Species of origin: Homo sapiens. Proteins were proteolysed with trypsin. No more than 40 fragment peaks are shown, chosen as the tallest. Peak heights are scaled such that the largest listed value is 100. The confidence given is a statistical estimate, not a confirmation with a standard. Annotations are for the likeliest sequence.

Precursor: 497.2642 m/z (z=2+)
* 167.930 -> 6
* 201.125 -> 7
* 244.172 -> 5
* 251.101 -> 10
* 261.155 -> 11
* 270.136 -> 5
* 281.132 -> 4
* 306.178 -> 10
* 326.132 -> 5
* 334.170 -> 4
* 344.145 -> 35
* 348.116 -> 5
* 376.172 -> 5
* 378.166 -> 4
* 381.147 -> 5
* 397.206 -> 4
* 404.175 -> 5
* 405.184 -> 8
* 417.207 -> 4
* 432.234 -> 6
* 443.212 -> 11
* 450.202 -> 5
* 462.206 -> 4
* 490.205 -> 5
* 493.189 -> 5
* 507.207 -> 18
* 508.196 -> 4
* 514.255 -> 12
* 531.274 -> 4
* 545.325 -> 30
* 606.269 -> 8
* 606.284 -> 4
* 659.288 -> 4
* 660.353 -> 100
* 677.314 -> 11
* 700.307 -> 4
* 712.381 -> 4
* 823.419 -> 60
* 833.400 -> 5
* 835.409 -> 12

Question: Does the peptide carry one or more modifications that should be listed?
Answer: Yes, it has carbamidomethylation on the N-terminus.

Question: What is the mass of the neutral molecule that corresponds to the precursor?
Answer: 992.514 Da, found by subtracting 1.00728 from the m/z and multiplying the difference by 2.

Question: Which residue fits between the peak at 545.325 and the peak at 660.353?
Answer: Observed 115.028, residue mass 115.027, matched to aspartate (D).

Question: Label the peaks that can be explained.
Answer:
y5	545.325
y6 +D	660.353
y7 +Y	823.419
b2 +[Carbamidomethyl]-LY	334.170
b5 +DID	677.314
y2-NH3	201.125
a2	306.178
internal DID	344.145
internal DIDV	443.212
internal YDID	507.207

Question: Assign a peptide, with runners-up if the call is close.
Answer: [Carbamidomethyl]-LYDIDVAK - fairly high, 85%

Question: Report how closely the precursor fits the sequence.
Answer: Theoretical m/z 497.2662; mass error -4.0 ppm.